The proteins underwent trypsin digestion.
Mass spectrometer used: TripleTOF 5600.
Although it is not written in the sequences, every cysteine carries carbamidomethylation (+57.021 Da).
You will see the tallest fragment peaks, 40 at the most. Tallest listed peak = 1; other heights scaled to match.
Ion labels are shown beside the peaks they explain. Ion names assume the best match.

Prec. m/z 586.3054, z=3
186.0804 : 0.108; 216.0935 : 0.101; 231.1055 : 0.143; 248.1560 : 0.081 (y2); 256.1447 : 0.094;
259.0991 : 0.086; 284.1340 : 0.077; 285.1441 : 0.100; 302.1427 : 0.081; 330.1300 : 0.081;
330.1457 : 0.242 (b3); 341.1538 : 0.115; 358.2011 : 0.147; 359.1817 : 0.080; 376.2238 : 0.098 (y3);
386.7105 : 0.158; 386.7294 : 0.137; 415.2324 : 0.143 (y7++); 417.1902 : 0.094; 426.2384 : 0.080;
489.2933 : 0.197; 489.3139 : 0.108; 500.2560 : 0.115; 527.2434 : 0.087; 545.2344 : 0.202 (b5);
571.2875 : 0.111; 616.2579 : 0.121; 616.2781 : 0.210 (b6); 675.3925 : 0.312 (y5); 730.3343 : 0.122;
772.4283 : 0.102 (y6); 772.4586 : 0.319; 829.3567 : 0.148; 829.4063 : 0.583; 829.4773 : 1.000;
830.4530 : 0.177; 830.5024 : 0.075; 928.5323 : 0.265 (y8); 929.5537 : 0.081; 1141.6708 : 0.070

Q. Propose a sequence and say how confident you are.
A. {"(pyro)-QFASQANVVGPWIQTK": "99%"}

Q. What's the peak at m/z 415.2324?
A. The signal at m/z 415.2324 corresponds to y7++, namely the last 7 residues (GPWIQTK), charge 2+.